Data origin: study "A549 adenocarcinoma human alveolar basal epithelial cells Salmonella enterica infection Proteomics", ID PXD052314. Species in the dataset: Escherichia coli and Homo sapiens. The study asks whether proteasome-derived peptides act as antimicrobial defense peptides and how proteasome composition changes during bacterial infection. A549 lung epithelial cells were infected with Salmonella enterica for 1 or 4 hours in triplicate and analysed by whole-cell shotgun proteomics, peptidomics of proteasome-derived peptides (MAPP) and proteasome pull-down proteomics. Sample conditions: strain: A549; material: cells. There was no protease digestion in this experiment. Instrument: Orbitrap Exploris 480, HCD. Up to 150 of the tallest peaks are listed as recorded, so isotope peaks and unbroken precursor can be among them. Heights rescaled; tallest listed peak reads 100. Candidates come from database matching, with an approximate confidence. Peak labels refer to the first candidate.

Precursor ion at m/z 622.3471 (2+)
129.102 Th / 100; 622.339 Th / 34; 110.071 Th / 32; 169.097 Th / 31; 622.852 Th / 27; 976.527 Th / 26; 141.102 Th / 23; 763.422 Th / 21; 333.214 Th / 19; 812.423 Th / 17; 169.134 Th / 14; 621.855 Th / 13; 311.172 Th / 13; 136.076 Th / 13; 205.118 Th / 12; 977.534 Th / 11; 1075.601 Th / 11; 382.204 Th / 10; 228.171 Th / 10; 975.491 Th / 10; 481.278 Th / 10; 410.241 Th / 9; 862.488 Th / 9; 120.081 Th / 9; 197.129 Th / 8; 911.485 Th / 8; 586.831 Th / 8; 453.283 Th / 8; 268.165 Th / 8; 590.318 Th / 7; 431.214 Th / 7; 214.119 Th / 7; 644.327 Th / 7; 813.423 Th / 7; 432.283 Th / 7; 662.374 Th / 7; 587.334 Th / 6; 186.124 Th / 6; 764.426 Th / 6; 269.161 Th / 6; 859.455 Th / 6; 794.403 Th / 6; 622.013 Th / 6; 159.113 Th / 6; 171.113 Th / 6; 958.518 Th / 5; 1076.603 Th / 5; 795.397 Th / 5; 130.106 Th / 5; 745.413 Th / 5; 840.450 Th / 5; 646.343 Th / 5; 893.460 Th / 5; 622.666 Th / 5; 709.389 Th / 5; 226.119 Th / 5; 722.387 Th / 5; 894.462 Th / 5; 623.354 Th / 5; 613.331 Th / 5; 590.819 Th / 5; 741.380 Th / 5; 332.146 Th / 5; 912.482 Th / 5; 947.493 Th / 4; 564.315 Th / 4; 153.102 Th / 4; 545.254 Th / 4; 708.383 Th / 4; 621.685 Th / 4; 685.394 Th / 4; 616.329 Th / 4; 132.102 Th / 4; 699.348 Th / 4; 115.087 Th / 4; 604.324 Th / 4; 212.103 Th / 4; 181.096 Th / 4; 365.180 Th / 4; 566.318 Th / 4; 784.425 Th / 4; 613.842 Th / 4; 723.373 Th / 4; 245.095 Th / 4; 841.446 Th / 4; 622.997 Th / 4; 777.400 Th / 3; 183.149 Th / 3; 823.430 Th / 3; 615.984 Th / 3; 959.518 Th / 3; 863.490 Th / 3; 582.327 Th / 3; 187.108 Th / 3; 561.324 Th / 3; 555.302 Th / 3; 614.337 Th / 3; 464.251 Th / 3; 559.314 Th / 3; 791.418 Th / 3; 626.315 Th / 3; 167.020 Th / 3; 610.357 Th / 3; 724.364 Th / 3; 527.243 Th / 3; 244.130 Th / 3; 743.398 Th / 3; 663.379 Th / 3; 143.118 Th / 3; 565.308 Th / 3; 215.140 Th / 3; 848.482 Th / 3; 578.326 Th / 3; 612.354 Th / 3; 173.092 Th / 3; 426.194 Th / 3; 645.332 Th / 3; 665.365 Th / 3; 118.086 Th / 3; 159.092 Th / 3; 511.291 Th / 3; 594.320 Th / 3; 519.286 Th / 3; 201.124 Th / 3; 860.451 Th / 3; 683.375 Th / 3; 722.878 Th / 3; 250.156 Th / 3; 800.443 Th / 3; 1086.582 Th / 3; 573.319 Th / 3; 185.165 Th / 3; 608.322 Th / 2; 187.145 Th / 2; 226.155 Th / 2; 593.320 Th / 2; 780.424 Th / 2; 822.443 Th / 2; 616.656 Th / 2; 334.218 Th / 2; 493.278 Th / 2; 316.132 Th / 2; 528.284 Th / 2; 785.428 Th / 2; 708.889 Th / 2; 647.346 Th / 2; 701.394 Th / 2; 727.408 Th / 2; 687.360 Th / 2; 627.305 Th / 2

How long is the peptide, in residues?
12 residues.

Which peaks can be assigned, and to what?
y1 = 118.086 | y2 = 205.118 | y3 = 333.214 | y4 = 432.283 | y5 = 561.324 | y6 = 662.374 | y7 = 763.422 | y8 = 862.488 | y9 = 976.527 | y10 = 1075.601 | y11^2+ = 586.831 | b2 = 169.097 | b3 = 268.165 | b5 = 481.278 | b6 = 582.327 | b7 = 683.375 | b8 = 812.423 | b9 = 911.485 | y2-H2O = 187.108 | y7-H2O = 745.413 | y9-H2O = 958.518 | b3-H2O = 250.156 | b4-NH3 = 365.180 | b5-NH3 = 464.251 | b6-H2O = 564.315 | b7-H2O = 665.365 | b8-H2O = 794.403 | b8-NH3 = 795.397 | b10-H2O^2+ = 511.291 | b11-NH3^2+ = 555.302 | a2 = 141.102 | a5 = 453.283 | a8 = 784.425 | precursor-NH3^2+ = 613.842 | internal PVN = 311.172 | internal TTE = 332.146 | internal PVNV = 410.241 | internal VTTE = 431.214 | y3 iso1 = 334.218 | y11^2+ iso1 = 587.334 | y6 iso1 = 663.379 | y7 iso1 = 764.426 | a8 iso1 = 785.428 | b8 iso1 = 813.423 | y8 iso1 = 863.490 | b9 iso1 = 912.482 | y9-H2O iso1 = 959.518 | y9 iso1 = 977.534 | y10 iso1 = 1076.603

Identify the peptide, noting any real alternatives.
APVNVTTEVKSV
Probability: 0.99
Also possible: none

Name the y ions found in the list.
y1, y2, y3, y4, y5, y6, y7, y8, y9, y10 and y11.

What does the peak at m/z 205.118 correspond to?
m/z 205.118 is identified as y2, representing the last 2 residues (SV), charge 1+.